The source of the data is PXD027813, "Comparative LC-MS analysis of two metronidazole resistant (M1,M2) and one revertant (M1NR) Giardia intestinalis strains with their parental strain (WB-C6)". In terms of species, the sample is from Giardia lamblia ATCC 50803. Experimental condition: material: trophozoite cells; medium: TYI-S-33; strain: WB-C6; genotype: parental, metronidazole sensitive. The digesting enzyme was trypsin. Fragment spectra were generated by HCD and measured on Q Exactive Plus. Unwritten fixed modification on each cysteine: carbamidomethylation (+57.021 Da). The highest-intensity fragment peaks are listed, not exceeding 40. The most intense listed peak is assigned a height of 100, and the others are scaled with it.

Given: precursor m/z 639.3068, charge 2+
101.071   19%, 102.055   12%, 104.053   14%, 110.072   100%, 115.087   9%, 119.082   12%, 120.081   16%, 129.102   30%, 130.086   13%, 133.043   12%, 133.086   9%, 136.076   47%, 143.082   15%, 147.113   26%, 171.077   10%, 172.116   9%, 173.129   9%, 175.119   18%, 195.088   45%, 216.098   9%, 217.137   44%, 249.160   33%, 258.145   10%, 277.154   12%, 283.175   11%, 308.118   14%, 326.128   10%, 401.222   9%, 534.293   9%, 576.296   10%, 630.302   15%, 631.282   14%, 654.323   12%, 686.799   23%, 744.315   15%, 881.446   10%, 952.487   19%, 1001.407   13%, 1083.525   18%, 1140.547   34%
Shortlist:
- HGMANLTTYNR, 99%
Elemental formula: C53H84N18O17S
Error: +0.6 ppm
Share of listed intensity explained: 46%
Bonds covered: 6 of 10
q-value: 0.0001
Order not fixed by the main ion series: N5-L6, T7-N10
Labelled peaks:
  104.053 immonium M
  110.072 immonium H
  136.076 immonium Y
  175.119 y1
  195.088 b2
  308.118 b3-H2O
  326.128 b3
  630.302 p-H2O^2+
  654.323 y5
  881.446 y7
  952.487 y8
  1083.525 y9
  1140.547 y10